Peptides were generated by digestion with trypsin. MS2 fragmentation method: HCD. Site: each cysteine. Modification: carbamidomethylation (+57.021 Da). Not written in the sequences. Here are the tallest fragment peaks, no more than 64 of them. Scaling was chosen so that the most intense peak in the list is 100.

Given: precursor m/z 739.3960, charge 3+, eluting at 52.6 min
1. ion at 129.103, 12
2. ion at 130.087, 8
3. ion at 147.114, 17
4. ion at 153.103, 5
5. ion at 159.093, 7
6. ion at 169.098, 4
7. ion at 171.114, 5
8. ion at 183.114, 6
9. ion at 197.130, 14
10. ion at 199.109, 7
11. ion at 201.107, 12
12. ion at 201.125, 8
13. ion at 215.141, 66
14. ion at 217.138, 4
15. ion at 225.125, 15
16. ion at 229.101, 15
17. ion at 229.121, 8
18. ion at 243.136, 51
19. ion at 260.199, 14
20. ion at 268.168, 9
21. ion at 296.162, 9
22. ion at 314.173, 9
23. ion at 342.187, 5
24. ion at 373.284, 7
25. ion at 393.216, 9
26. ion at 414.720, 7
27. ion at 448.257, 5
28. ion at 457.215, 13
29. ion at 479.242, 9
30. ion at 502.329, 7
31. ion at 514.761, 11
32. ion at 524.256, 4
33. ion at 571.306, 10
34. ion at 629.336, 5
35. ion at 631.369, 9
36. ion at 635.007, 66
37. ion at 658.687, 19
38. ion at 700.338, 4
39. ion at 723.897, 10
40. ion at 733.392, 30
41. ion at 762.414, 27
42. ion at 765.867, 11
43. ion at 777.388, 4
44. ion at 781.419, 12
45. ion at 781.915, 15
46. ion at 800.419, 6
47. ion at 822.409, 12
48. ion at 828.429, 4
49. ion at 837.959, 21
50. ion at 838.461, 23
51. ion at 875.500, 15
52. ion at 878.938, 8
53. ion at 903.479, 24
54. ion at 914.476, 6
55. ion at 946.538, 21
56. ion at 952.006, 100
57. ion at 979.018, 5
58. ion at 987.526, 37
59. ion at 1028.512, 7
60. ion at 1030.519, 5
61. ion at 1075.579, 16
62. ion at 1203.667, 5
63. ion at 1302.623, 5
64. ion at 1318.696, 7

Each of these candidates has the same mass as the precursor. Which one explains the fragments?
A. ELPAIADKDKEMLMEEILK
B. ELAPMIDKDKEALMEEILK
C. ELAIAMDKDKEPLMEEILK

B, ELAPMIDKDKEALMEEILK. The counts of b and y ions that match are 11 for A, 20 for B and 12 for C.

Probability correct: 99%
Peak annotations: y1-18 129.103, y1-17 130.087, y1 147.114, int(AP) 169.098, int(PM-28) 201.107, int(ID-28) 201.125, a2 215.141, b2-18 225.125, int(PM) 229.101, int(ID) 229.121, b2 243.136, y2 260.199, b3-18 296.162, b3 314.173, int(PMI) 342.187, y3 373.284, b4-18 393.216, int(PMID) 457.215, y4 502.329, b5-18 524.256, b10^2 571.306, y5 631.369, y16^3 635.007, y17^3 658.687, int(PMIDKD) 700.338, y12^2 723.897, precursor-18^3 733.392, y6 762.414, y13^2 781.419, y13^2 13C 781.915, y14^2 837.959, y14^2 13C 838.461, y7 875.500, y15^2 903.479, y8 946.538, y16^2 952.006, y17-17^2 979.018, y17^2 987.526, y9 1075.579, y10 1203.667, y11 1318.696